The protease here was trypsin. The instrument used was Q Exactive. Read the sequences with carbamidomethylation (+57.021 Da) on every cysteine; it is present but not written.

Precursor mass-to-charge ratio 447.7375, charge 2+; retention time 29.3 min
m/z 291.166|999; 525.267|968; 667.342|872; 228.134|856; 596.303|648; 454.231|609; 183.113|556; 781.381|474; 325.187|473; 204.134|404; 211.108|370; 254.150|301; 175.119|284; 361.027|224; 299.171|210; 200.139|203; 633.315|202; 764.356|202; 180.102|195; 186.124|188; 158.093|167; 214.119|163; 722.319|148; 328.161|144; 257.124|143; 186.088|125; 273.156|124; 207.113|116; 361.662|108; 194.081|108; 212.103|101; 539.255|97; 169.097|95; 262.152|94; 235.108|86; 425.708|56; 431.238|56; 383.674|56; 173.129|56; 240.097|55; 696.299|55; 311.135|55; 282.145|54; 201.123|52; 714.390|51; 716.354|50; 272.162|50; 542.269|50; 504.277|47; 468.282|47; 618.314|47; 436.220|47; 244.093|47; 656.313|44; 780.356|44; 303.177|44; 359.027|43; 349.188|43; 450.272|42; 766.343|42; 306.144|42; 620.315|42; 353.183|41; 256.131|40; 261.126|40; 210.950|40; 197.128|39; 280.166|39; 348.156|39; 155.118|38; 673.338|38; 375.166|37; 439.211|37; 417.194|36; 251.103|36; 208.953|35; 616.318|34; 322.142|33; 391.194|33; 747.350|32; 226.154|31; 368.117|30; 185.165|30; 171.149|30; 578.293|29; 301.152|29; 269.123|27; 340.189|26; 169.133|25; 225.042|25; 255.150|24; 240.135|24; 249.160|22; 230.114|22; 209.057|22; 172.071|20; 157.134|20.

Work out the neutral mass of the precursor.
The value is 893.460 Da, the product of (m/z − 1.00728) and 2.

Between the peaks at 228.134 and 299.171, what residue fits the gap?
A difference of 71.037 is observed; it matches alanine (A), residue mass 71.037.

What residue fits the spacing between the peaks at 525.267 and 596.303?
The spacing comes out at 71.036. That corresponds to alanine (A), residue mass 71.037.

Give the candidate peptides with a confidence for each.
1. LNAAAYSGK: 0.99

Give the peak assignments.
* 158.093 = internal NA-28
* 186.088 = internal NA
* 186.124 = y2-18
* 200.139 = a2
* 204.134 = y2
* 207.113 = internal AY-28
* 211.108 = b2-17
* 214.119 = internal AAA
* 228.134 = b2
* 235.108 = internal AY
* 251.103 = internal YS
* 257.124 = internal NAA
* 273.156 = y3-18
* 282.145 = b3-17
* 291.166 = y3
* 299.171 = b3
* 306.144 = internal AAY
* 322.142 = internal AYS
* 328.161 = internal NAAA
* 353.183 = b4-17
* 391.194 = y8(2+)
* 436.220 = y4-18
* 454.231 = y4
* 525.267 = y5
* 578.293 = y6-18
* 596.303 = y6
* 667.342 = y7
* 764.356 = y8-17
* 781.381 = y8

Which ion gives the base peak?
The signal at m/z 291.166 is annotated y3: the last 3 residues (SGK), charge 1+.

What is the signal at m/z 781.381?
The signal at m/z 781.381 corresponds to y8, namely the last 8 residues (NAAAYSGK), charge 1+.